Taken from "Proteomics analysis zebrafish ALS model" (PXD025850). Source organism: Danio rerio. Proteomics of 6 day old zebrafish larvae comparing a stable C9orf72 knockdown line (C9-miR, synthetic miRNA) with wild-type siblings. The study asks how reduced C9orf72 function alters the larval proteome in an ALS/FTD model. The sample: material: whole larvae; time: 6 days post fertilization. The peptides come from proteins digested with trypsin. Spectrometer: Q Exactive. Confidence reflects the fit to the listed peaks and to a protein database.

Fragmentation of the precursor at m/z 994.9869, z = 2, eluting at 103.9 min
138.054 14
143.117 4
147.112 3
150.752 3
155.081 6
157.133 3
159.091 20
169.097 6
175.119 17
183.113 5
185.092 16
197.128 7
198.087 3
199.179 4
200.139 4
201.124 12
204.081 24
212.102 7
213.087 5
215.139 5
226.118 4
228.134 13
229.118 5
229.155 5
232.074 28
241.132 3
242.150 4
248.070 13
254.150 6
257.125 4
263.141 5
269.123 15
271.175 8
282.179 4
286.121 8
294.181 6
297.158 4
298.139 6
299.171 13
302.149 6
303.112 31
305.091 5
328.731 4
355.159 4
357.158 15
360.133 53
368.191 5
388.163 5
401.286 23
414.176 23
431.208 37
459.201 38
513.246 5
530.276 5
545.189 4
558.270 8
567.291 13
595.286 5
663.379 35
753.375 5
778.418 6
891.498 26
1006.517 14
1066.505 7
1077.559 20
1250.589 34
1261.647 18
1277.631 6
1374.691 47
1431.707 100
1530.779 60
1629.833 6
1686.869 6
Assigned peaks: 175.119 -> y1, 401.286 -> y3, 663.379 -> y5, 891.498 -> y7, 1006.517 -> y8, 1077.559 -> y9, 1277.631 -> y11, 1374.691 -> y12, 1431.707 -> y13, 1530.779 -> y14, 1629.833 -> y15, 1686.869 -> y16, 232.074 -> b2, 303.112 -> b3, 360.133 -> b4, 459.201 -> b5, 558.270 -> b6, 271.175 -> y2-NH3, 530.276 -> y9-H2O++, 595.286 -> y10-NH3++, 204.081 -> a2, 431.208 -> a5, 155.081 -> internal GP, 169.097 -> internal PA, 201.124 -> internal DI-CO, 226.118 -> internal GPA, 228.134 -> internal AGV, 229.118 -> internal DI, 254.150 -> internal VGP, 298.139 -> internal PAE, 299.171 -> internal AAGV, 355.159 -> internal GPAE
Interpretation: C(cam)AAGVVGPAEADIDFDIIR [almost certain, 99%]
Chemical formula: C86H137N23O29S | Mass error: -4.1 ppm | Backbone bonds with an ion: 13 of 18 | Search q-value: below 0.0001 | Source protein: Filamin-A isoform X1 (flna, A0A8M3AYA1) | Residues: 814-832 | Observed mass: 1987.959 Da | Stretches of unproven order: C1-A2, A9-E10, I13-D14, F15-D16